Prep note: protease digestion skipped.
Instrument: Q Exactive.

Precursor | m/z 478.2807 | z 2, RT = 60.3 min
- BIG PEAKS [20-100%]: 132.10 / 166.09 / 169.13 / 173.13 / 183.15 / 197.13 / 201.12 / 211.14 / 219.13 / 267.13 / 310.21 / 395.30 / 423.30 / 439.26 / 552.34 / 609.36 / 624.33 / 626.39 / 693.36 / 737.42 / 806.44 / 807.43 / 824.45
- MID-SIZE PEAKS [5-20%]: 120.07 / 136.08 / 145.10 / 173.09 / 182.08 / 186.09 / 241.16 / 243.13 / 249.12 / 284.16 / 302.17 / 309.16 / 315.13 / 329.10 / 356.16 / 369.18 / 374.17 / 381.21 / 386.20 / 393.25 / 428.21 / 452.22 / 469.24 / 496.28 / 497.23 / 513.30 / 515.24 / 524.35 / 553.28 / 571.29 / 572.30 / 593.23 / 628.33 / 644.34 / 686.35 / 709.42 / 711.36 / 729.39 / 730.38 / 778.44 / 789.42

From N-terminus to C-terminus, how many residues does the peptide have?
9 amino acid residues.

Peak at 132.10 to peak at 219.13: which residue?
Taking the difference yields 87.03, in agreement with serine (S), residue mass 87.03.

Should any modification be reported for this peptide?
No, none.

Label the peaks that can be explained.
132.10: y1; 169.13: int. PV-CO; 183.15: a2; 186.09: int. GQ; 197.13: int. PV; 201.12: y2-H2O; 211.14: b2; 219.13: y2; 243.13: int. LE; 310.21: b3; 315.13: int. EGQ; 386.20: y4-H2O; 395.30: a4; 423.30: b4; 428.21: int. LEGQ; 439.26: int. PVLE; 496.28: int. PVLEG; 515.24: y5-H2O; 552.34: b5; 609.36: b6; 624.33: int. PVLEGQ; 628.33: y6-H2O; 709.42: a7; 737.42: b7; 806.44: b8-H2O; 807.43: b8-NH3; 824.45: b8

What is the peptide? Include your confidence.
LPVLEGQSL
ID confidence: 0.98
Other candidates: none close

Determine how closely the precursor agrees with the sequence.
Calculation gives m/z 478.2766, hence an error of +8.6 ppm.

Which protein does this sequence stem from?
Sialic acid-binding Ig-like lectin 10 (SIGLEC10, Q96LC7), residues 368 to 376 (shared; other genes: 1).

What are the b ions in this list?
b2, b3, b4, b5, b6, b7 and b8.